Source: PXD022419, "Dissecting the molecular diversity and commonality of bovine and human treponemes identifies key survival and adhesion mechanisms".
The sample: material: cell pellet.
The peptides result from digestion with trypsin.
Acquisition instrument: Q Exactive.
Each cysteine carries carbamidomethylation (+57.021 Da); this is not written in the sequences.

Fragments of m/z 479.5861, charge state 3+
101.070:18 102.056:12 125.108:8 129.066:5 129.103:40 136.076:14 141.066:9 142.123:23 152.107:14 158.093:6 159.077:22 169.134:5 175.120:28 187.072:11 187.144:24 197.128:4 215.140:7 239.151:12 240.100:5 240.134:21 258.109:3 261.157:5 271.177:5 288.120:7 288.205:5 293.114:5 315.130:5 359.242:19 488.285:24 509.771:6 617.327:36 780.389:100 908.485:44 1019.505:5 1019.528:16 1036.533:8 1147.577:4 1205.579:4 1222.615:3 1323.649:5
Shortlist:
  LTGEQKYEEALR, probability 0.99
Formula: C62H101N17O22 | Error: +4.0 ppm | Explained intensity: 75% | Bonds covered: 10 of 11 | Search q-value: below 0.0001 | Protein: 4Fe-4S ferredoxin-type domain-containing protein (HMPREF9195_02062, A0AA87TFS3) | Neutral mass: 1435.736 Da | Order not fixed by the main ion series: G3-E4
Fragment ions:
101.070 18 immonium Q
102.056 12 immonium E
125.108 8 none
129.066 5 none
129.103 40 none
136.076 14 immonium Y
141.066 9 TG-H2O internal
142.123 23 none
152.107 14 none
158.093 6 y1-NH3
159.077 22 TG internal
169.134 5 none
175.120 28 y1
187.072 11 GE internal
187.144 24 a2
197.128 4 b2-H2O
215.140 7 b2
239.151 12 none
240.100 5 EQ-H2O internal
240.134 21 none
258.109 3 EQ internal
261.157 5 none
271.177 5 y2-NH3
288.120 7 TGE internal
288.205 5 y2
293.114 5 YE internal
315.130 5 GEQ internal
359.242 19 y3
488.285 24 y4
509.771 6 y8-H2O++
617.327 36 y5
780.389 100 y6
908.485 44 y7
1019.505 5 y8-NH3
1019.528 16 none
1036.533 8 y8
1147.577 4 y9-H2O
1205.579 4 y10-NH3
1222.615 3 y10
1323.649 5 y11